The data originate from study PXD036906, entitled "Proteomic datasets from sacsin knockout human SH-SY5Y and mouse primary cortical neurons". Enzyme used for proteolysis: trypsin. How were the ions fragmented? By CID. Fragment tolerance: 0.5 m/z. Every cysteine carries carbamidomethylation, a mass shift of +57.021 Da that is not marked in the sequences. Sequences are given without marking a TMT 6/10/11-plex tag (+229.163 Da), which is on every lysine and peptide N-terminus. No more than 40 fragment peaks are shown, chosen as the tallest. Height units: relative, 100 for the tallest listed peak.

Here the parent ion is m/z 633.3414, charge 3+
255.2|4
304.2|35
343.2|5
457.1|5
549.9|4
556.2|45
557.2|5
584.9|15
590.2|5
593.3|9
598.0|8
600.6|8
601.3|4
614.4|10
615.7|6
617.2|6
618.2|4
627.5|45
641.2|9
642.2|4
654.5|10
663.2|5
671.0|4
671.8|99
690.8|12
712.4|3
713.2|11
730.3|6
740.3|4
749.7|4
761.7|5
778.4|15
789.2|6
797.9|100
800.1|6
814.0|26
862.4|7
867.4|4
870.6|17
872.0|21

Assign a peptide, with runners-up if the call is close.
IWLNGREEDVGQPR
Est. probability: 0.99
Lower-ranked matches: nothing close

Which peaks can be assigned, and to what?
- 556.2: y5
- 778.4: y13^2
- 549.9: b7^2
- 614.4: b8^2 +E
- 814.0: b12^2
- 654.5: y6-NH3
- 671.8: b9^2 or y6
- 627.5: prec-H2O^3
- 557.2: y5 isotope

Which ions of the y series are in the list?
y5 and y13.

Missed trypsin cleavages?
1, namely after R6.